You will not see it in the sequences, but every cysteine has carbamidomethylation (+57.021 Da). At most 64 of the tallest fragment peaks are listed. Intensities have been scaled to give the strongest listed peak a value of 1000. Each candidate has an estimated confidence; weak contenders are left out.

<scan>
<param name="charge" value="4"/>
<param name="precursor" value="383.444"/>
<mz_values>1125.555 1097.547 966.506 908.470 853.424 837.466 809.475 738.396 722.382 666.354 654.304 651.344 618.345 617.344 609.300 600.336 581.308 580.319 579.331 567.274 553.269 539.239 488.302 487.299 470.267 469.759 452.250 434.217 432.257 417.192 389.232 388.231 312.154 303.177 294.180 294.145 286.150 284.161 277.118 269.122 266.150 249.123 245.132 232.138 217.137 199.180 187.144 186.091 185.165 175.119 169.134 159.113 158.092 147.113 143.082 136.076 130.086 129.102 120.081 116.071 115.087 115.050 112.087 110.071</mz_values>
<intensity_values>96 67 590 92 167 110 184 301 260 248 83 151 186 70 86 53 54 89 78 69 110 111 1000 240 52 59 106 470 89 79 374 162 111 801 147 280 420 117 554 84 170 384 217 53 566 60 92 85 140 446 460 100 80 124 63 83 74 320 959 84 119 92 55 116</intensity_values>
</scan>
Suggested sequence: LMIKDHVEMMQR [almost certain]
PTMs: none
Chemical formula: C64H111N19O18S3
Protein match: Uncharacterized protein (NEMVEDRAFT_v1g242245, A7S1R9)
Protein's organism: Nematostella vectensis
Observed mass: 1529.747 Da
Marked peaks: 175.119 y1, 303.177 y2, 434.217 y3, 294.145 y9(4+), 245.132 b2, 738.396 b6, 837.466 b7, 966.506 b8, 1097.547 b9, 158.092 y1-NH3, 286.150 y2-NH3, 417.192 y3-NH3, 217.137 a2, 809.475 a7, 110.071 immonium H, 112.087 immonium R-NH3

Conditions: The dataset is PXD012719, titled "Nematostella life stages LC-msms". Taxonomy: Nematostella vectensis. Enzymatic digestion was performed using trypsin. The spectra were recorded on Q Exactive. Fragment peaks have been charge-reduced to 1+ wherever their charge could be determined.